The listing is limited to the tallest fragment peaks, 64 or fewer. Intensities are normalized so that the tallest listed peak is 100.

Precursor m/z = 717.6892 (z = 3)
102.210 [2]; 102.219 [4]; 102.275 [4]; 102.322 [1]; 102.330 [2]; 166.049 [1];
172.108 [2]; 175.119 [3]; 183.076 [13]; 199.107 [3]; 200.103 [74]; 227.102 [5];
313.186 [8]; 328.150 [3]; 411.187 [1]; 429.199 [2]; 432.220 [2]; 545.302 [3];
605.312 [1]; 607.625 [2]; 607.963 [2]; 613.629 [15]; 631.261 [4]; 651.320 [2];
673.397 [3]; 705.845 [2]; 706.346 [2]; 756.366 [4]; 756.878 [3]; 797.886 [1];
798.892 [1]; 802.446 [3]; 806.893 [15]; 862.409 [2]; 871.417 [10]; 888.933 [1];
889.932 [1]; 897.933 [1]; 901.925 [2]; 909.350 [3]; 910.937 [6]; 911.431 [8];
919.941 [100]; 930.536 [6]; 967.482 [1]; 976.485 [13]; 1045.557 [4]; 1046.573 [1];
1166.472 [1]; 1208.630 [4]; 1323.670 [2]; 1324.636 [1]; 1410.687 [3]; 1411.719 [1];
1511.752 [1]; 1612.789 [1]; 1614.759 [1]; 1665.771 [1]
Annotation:
175.119 y1 +R
432.220 y3 +QE
545.302 y4 +L
673.397 y5 +K
802.446 y6 +E
930.536 y7 +K
1045.557 y8 +D
1208.630 y9 +Y
1323.670 y10 +D
1410.687 y11 +S
705.845 y11(2+)
1511.752 y12 +T
756.366 y12(2+)
1612.789 y13 +T
806.893 y13(2+)
871.417 y14(2+) +E
919.941 y15(2+) +P
613.629 y15(3+)
976.485 y16(2+) +I
651.320 y16(3+)
200.103 b2 +AQ
313.186 b3 +I
797.886 y13-H2O(2+)
862.409 y14-H2O(2+)
910.937 y15-H2O(2+)
911.431 y15-NH3(2+)
967.482 y16-H2O(2+)
183.076 b2-NH3
172.108 a2
199.107 int PE-CO
227.102 int PE
328.150 int PET
429.199 int PETT
706.346 y11(2+) iso1
Best match: AQIPETTSDYDKEKLQER
Assignment confidence: 99%
Molecular formula: C91H147N25O35 | Monoisotopic mass: 2150.0491 Da | Bonds covered: 15 of 17 | Measured neutral mass: 2150.046 Da | Order taken from the database: A1-Q2, Q16-E17

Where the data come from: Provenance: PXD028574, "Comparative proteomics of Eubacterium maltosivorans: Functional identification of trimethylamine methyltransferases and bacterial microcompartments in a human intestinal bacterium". The biological material was derived from Eubacterium maltosivorans. Sample conditions: material: cells; medium: basal medium with 2.5 g/L peptone and 2.5 g/L yeast extract; time: late exponential phase. The proteins were cleaved with trypsin. Fragmentation: HCD; instrument: Orbitrap Exploris 480.